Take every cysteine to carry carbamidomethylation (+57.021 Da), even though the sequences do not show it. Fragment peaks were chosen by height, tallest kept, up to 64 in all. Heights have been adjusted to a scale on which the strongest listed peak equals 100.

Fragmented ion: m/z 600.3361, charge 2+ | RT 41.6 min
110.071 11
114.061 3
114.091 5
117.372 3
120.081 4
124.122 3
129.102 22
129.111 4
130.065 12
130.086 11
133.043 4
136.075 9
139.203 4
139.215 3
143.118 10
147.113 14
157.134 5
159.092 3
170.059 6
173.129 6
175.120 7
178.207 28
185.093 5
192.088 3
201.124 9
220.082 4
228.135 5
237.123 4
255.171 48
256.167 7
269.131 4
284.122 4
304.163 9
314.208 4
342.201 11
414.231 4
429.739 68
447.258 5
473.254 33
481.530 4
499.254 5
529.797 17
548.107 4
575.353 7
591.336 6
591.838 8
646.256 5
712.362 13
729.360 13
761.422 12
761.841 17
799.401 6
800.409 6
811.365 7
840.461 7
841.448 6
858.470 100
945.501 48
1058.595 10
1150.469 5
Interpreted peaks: 114.091 is a1 | 129.102 is y1-H2O | 130.086 is y1-NH3 | 147.113 is y1 | 173.129 is LS-CO internal | 185.093 is SP internal | 201.124 is LS internal | 255.171 is b2 | 284.122 is PAD internal | 314.208 is a3 | 342.201 is b3 | 429.739 is y8²⁺ | 447.258 is y4 | 473.254 is y9²⁺ | 499.254 is PADKS internal | 529.797 is y10²⁺ | 575.353 is y5 | 591.336 is p-H2O²⁺ | 591.838 is p-H2O²⁺ M+1 | 761.422 is y7 | 841.448 is y8-NH3 | 858.470 is y8 | 945.501 is y9 | 1058.595 is y10
Proposed sequence: [+42.0106]-VLSPADKSNVK
Chance of being right: 99%
Chemical formula: C52H90N14O18 | Theoretical neutral mass: 1198.6558 Da | Matched intensity: 65% | Cleavages seen: 7 of 10 | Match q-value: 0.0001 | Precursor neutral mass: 1198.658 Da | Order taken from the database: A5-D6, S8-V10

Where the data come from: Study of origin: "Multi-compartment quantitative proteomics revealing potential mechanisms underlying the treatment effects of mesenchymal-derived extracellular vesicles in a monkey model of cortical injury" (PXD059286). The sample under study is from Macaca mulatta. Enzyme used for proteolysis: trypsin. Setup: Orbitrap Fusion Lumos, HCD.